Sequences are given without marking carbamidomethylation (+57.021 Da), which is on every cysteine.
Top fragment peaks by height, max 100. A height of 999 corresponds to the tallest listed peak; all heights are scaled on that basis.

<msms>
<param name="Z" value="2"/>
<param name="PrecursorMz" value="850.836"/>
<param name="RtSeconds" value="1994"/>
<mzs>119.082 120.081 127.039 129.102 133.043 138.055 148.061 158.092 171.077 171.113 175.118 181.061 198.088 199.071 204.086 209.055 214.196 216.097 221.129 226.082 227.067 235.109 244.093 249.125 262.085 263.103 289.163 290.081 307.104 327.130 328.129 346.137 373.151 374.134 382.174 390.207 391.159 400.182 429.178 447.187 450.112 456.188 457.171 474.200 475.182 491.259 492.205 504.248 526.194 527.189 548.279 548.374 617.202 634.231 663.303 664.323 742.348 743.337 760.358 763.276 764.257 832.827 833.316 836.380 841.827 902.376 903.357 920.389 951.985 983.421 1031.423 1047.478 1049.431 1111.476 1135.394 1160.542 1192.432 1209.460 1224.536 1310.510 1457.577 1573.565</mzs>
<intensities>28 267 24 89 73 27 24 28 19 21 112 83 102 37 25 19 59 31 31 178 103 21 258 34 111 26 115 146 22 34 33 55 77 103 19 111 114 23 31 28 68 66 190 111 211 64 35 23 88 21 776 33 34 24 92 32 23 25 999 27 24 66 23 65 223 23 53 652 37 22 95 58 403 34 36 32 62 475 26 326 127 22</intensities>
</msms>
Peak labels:
175.12,y1 +R
289.16,y3 +GG
390.21,y4 +T
491.26,y5 +T
548.28,y6 +G
663.30,y7 +D
760.36,y8 +P
920.39,y9 +C
1049.43,y10 +E
1209.46,y11 +C
1310.51,y12 +T
1457.58,y13 +F
244.09,b2 +QD
391.16,b3 +F
492.21,b4 +T
158.09,y1-NH3
742.35,y8-H2O
743.34,y8-NH3
902.38,y9-H2O
903.36,y9-NH3
1031.42,y10-H2O
1192.43,y11-NH3
226.08,b2-H2O
227.07,b2-NH3
373.15,b3-H2O
374.13,b3-NH3
474.20,b4-H2O
475.18,b4-NH3
634.23,b5-H2O
763.28,b6-H2O
764.26,b6-NH3
216.10,a2
841.83,p-H2O++
221.13,int FT-CO
235.11,int DF-CO
249.13,int FT
262.09,int TC
263.10,int DF
290.08,int CE
450.11,int CEC
120.08,imm. F
133.04,imm. C(cam)
Suggested sequence: QDFTCECPDGTTGGR [99%]
Modified residues: only the fixed ones
Calculated monoisotopic mass: 1699.6566 Da
Cleavages seen: 12 of 14
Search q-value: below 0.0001
Precursor neutral mass: 1699.657 Da
Residues the ladder does not order: Q1-D2

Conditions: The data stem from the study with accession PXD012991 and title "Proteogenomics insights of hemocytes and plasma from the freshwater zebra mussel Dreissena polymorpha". Organism of origin: Dreissena polymorpha. Protein cleavage by trypsin. Instrument for these spectra: Q Exactive.